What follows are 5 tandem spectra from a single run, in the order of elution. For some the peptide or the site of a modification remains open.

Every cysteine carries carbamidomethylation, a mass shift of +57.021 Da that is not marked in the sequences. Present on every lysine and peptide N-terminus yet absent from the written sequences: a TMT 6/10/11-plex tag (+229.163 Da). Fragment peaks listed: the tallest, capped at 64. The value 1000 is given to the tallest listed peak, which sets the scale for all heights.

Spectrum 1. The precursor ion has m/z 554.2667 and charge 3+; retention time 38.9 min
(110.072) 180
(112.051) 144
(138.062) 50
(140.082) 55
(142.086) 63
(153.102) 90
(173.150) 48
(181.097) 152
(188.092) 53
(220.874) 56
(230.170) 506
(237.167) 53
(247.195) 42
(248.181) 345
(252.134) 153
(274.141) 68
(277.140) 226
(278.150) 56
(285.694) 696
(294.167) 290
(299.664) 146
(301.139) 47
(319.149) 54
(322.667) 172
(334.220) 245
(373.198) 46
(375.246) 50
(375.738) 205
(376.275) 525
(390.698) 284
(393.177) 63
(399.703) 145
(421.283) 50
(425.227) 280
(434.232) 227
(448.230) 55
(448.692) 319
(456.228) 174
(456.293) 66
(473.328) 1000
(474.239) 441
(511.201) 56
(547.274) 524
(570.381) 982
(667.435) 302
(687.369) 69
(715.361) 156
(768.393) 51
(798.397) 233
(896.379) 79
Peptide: MADPAECS(ph)IK isolated at M+1, probability 0.40
Fragment assignments:
(110.072) 180 = none
(112.051) 144 = none
(138.062) 50 = none
(140.082) 55 = none
(142.086) 63 = none
(153.102) 90 = none
(173.150) 48 = none
(181.097) 152 = none
(188.092) 53 = none
(220.874) 56 = none
(230.170) 506 = intact tag
(237.167) 53 = none
(247.195) 42 = none
(248.181) 345 = none
(252.134) 153 = none
(274.141) 68 = none
(277.140) 226 = none
(278.150) 56 = none
(285.694) 696 = none
(294.167) 290 = none
(299.664) 146 = none
(301.139) 47 = none
(319.149) 54 = none
(322.667) 172 = none
(334.220) 245 = none
(373.198) 46 = none
(375.246) 50 = none
(375.738) 205 = none
(376.275) 525 = y1
(390.698) 284 = none
(393.177) 63 = none
(399.703) 145 = none
(421.283) 50 = none
(425.227) 280 = none
(434.232) 227 = none
(448.230) 55 = none
(448.692) 319 = none
(456.228) 174 = none
(456.293) 66 = none
(473.328) 1000 = none
(474.239) 441 = none
(511.201) 56 = none
(547.274) 524 = b3
(570.381) 982 = none
(667.435) 302 = none
(687.369) 69 = a5
(715.361) 156 = b5
(768.393) 51 = none
(798.397) 233 = none
(896.379) 79 = none

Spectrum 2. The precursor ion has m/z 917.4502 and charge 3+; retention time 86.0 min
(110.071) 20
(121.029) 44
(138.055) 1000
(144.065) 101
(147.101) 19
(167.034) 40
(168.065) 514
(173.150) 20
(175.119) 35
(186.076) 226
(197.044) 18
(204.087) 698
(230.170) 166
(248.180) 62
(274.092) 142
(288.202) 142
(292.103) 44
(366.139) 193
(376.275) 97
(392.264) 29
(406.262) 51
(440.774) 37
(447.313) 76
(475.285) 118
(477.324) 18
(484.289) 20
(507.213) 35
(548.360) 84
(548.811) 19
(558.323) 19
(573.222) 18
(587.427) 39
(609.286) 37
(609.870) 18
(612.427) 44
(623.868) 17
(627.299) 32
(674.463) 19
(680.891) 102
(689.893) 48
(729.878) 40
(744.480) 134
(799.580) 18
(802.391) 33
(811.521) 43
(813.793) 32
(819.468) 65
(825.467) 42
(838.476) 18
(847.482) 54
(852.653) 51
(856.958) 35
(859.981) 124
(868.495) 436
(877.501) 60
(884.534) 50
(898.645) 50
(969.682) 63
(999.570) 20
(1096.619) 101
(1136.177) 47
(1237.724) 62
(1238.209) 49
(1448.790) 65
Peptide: KSHS(ph)SPS(ph)LNPDAS(ph)PVTAK, probability 0.55; else KSHSS(ph)PS(ph)LNPDAS(ph)PVTAK, probability 0.15; else KSHS(ph)S(ph)PSLNPDAS(ph)PVTAK, probability 0.15
The peaks do not settle the modification site.
Protein's organism: Mus musculus
Fragment assignments (top candidate):
(110.071) 20 = immonium H
(121.029) 44 = none
(138.055) 1000 = none
(144.065) 101 = none
(147.101) 19 = none
(167.034) 40 = none
(168.065) 514 = none
(173.150) 20 = none
(175.119) 35 = none
(186.076) 226 = none
(197.044) 18 = none
(204.087) 698 = none
(230.170) 166 = intact tag
(248.180) 62 = none
(274.092) 142 = none
(288.202) 142 = none
(292.103) 44 = none
(366.139) 193 = none
(376.275) 97 = y1
(392.264) 29 = none
(406.262) 51 = b3(2+)
(440.774) 37 = b4-H3PO4(2+)
(447.313) 76 = y2
(475.285) 118 = none
(477.324) 18 = none
(484.289) 20 = b5-H3PO4(2+)
(507.213) 35 = none
(548.360) 84 = y3
(548.811) 19 = y9-H3PO4(2+)
(558.323) 19 = none
(573.222) 18 = none
(587.427) 39 = b1
(609.286) 37 = none
(609.870) 18 = none
(612.427) 44 = none
(623.868) 17 = none
(627.299) 32 = none
(674.463) 19 = b2
(680.891) 102 = none
(689.893) 48 = none
(729.878) 40 = b9-H3PO4(2+)
(744.480) 134 = y5
(799.580) 18 = none
(802.391) 33 = none
(811.521) 43 = b3
(813.793) 32 = none
(819.468) 65 = none
(825.467) 42 = none
(838.476) 18 = none
(847.482) 54 = none
(852.653) 51 = none
(856.958) 35 = none
(859.981) 124 = none
(868.495) 436 = none
(877.501) 60 = none
(884.534) 50 = y7-H3PO4
(898.645) 50 = none
(969.682) 63 = none
(999.570) 20 = y8-H3PO4
(1096.619) 101 = y9-H3PO4
(1136.177) 47 = none
(1237.724) 62 = none
(1238.209) 49 = none
(1448.790) 65 = none

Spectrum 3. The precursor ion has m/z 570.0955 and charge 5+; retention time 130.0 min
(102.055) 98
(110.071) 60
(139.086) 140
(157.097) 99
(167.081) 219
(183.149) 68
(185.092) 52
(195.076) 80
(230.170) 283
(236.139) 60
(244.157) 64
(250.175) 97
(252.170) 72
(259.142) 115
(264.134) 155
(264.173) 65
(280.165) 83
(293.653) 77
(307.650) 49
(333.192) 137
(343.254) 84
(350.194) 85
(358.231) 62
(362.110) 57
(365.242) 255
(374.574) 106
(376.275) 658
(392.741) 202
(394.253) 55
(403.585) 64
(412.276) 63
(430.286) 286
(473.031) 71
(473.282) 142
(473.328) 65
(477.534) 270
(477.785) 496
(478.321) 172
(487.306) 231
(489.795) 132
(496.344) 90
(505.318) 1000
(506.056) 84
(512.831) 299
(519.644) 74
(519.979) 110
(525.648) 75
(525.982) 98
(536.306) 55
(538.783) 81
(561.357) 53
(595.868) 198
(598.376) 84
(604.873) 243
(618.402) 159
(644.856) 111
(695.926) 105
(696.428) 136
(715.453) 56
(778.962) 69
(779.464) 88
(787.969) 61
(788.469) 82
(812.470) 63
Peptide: LSPAKS(ph)PSLSPS(ph)PPS(ph)PIEK, probability 0.55; else LSPAKS(ph)PSLS(ph)PSPPS(ph)PIEK, probability 0.40
The peaks do not settle the modification site.
Protein's organism: Mus musculus
Fragment assignments (top candidate):
(102.055) 98 = immonium E
(110.071) 60 = none
(139.086) 140 = none
(157.097) 99 = internal SP-CO
(167.081) 219 = internal SP-H2O
(183.149) 68 = none
(185.092) 52 = internal SP
(195.076) 80 = none
(230.170) 283 = intact tag
(236.139) 60 = none
(244.157) 64 = y2-H2O(2+)
(250.175) 97 = none
(252.170) 72 = none
(259.142) 115 = none
(264.134) 155 = none
(264.173) 65 = none
(280.165) 83 = none
(293.653) 77 = none
(307.650) 49 = none
(333.192) 137 = none
(343.254) 84 = b1
(350.194) 85 = none
(358.231) 62 = y4(2+)
(362.110) 57 = internal PS(ph)P
(365.242) 255 = none
(374.574) 106 = none
(376.275) 658 = y1
(392.741) 202 = y5-H3PO4(2+)
(394.253) 55 = none
(403.585) 64 = none
(412.276) 63 = b2-H2O
(430.286) 286 = b2
(473.031) 71 = none
(473.282) 142 = none
(473.328) 65 = none
(477.534) 270 = none
(477.785) 496 = none
(478.321) 172 = b5(2+)
(487.306) 231 = y2-H2O
(489.795) 132 = y7-H3PO4(2+)
(496.344) 90 = none
(505.318) 1000 = y2
(506.056) 84 = none
(512.831) 299 = b6-H3PO4(2+)
(519.644) 74 = none
(519.979) 110 = none
(525.648) 75 = none
(525.982) 98 = none
(536.306) 55 = none
(538.783) 81 = y7(2+)
(561.357) 53 = b7-H3PO4(2+)
(595.868) 198 = none
(598.376) 84 = b4
(604.873) 243 = b8-H3PO4(2+)
(618.402) 159 = y3
(644.856) 111 = b8-H2O(2+)
(695.926) 105 = none
(696.428) 136 = none
(715.453) 56 = y4
(778.962) 69 = none
(779.464) 88 = none
(787.969) 61 = none
(788.469) 82 = none
(812.470) 63 = none

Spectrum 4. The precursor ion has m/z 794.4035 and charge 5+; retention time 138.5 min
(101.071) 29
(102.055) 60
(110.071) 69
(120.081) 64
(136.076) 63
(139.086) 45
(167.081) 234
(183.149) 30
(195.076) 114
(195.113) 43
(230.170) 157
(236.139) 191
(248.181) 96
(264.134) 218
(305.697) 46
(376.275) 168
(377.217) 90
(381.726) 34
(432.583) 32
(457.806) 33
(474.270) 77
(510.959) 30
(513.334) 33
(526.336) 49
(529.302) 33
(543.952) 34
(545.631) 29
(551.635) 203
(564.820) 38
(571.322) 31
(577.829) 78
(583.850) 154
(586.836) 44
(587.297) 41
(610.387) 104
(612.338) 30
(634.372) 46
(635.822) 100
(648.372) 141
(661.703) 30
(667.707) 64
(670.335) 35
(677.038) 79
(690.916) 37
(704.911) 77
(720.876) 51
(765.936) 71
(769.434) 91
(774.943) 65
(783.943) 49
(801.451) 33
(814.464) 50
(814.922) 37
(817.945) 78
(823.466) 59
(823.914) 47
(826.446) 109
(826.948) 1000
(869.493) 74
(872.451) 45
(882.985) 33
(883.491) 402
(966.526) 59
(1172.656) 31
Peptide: VKEVHDELEDLPS(ph)PPPPLS(ph)PPPTTS(ph)PHK, probability 0.75; else VKEVHDELEDLPS(ph)PPPPLS(ph)PPPTT(ph)SPHK, probability 0.10; else VKEVHDELEDLPS(ph)PPPPLS(ph)PPPT(ph)TSPHK, probability 0.10
The peaks do not settle the modification site.
Protein's organism: Mus musculus
Fragment assignments (top candidate):
(101.071) 29 = none
(102.055) 60 = immonium E
(110.071) 69 = immonium H
(120.081) 64 = none
(136.076) 63 = none
(139.086) 45 = none
(167.081) 234 = none
(183.149) 30 = none
(195.076) 114 = none
(195.113) 43 = internal PP
(230.170) 157 = intact tag
(236.139) 191 = none
(248.181) 96 = none
(264.134) 218 = none
(305.697) 46 = y3(2+)
(376.275) 168 = y1
(377.217) 90 = none
(381.726) 34 = none
(432.583) 32 = b7(3+)
(457.806) 33 = b4(2+)
(474.270) 77 = none
(510.959) 30 = none
(513.334) 33 = y2
(526.336) 49 = b5(2+)
(529.302) 33 = none
(543.952) 34 = none
(545.631) 29 = none
(551.635) 203 = b10(3+)
(564.820) 38 = none
(571.322) 31 = none
(577.829) 78 = none
(583.850) 154 = b6(2+)
(586.836) 44 = y9-H3PO4(2+)
(587.297) 41 = y8(2+)
(610.387) 104 = y3
(612.338) 30 = none
(634.372) 46 = none
(635.822) 100 = y9(2+)
(648.372) 141 = b7(2+)
(661.703) 30 = none
(667.707) 64 = none
(670.335) 35 = y10-H3PO4(2+)
(677.038) 79 = none
(690.916) 37 = none
(704.911) 77 = b8(2+)
(720.876) 51 = none
(765.936) 71 = none
(769.434) 91 = b9(2+)
(774.943) 65 = none
(783.943) 49 = none
(801.451) 33 = none
(814.464) 50 = none
(814.922) 37 = none
(817.945) 78 = b10-H2O(2+)
(823.466) 59 = none
(823.914) 47 = none
(826.446) 109 = none
(826.948) 1000 = b10(2+)
(869.493) 74 = none
(872.451) 45 = y14-H3PO4(2+)
(882.985) 33 = none
(883.491) 402 = b11(2+)
(966.526) 59 = b13-H3PO4(2+)
(1172.656) 31 = y9-H3PO4

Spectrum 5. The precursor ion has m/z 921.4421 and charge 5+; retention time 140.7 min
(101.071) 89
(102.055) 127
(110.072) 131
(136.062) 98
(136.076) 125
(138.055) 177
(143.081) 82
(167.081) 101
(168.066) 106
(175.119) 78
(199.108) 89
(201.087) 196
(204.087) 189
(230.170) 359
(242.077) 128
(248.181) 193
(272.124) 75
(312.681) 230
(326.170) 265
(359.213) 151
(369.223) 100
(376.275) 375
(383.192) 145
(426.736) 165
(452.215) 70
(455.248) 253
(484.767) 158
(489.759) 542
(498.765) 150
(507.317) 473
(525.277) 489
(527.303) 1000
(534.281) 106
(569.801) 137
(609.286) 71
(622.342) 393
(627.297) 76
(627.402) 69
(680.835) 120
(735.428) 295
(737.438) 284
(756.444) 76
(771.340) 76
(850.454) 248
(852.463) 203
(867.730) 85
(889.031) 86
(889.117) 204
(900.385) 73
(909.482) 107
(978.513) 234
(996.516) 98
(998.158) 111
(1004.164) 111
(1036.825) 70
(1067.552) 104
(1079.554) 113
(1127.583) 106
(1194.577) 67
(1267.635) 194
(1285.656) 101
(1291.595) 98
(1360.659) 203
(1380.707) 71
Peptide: EPAPLN(deam)GS(ph)AAELPAT(ph)KEENQTGPTTTPSDTQDLDMK, probability 0.90
Modified residues: deamidation on N6, phosphorylation on S8 and phosphorylation on T15; Error: +3.5 ppm; Matched intensity: 55%; Protein's organism: Mus musculus
Fragment assignments:
(101.071) 89 = immonium Q
(102.055) 127 = immonium E
(110.072) 131 = none
(136.062) 98 = none
(136.076) 125 = none
(138.055) 177 = none
(143.081) 82 = internal AA
(167.081) 101 = none
(168.066) 106 = none
(175.119) 78 = none
(199.108) 89 = internal PT
(201.087) 196 = internal AE
(204.087) 189 = none
(230.170) 359 = intact tag
(242.077) 128 = none
(248.181) 193 = none
(272.124) 75 = internal AAE
(312.681) 230 = none
(326.170) 265 = internal PLN(deam)
(359.213) 151 = b1
(369.223) 100 = none
(376.275) 375 = y1
(383.192) 145 = internal PLN(deam)G
(426.736) 165 = none
(452.215) 70 = none
(455.248) 253 = none
(484.767) 158 = none
(489.759) 542 = y6(2+)
(498.765) 150 = none
(507.317) 473 = y2
(525.277) 489 = none
(527.303) 1000 = b3
(534.281) 106 = none
(569.801) 137 = none
(609.286) 71 = none
(622.342) 393 = y3
(627.297) 76 = none
(627.402) 69 = none
(680.835) 120 = y10-H2O(2+)
(735.428) 295 = y4
(737.438) 284 = b5
(756.444) 76 = none
(771.340) 76 = none
(850.454) 248 = y5
(852.463) 203 = b6
(867.730) 85 = none
(889.031) 86 = none
(889.117) 204 = none
(900.385) 73 = none
(909.482) 107 = b7
(978.513) 234 = y6
(996.516) 98 = none
(998.158) 111 = none
(1004.164) 111 = none
(1036.825) 70 = none
(1067.552) 104 = none
(1079.554) 113 = y7
(1127.583) 106 = none
(1194.577) 67 = y8
(1267.635) 194 = none
(1285.656) 101 = none
(1291.595) 98 = none
(1360.659) 203 = y10-H2O
(1380.707) 71 = none

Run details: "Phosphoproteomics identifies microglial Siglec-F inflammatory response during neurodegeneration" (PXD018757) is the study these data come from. The sample was obtained from Mus musculus. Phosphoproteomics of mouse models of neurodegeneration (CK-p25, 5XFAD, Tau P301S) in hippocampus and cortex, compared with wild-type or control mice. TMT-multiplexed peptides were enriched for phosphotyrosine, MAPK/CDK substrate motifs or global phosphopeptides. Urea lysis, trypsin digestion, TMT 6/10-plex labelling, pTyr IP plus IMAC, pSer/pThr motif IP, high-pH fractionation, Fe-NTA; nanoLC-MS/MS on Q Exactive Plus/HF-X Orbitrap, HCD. The sample: method: TMT labelled, phosphopeptide enrichment, LC-MS/MS. Digestion of the proteins employed trypsin. Fragmentation by HCD.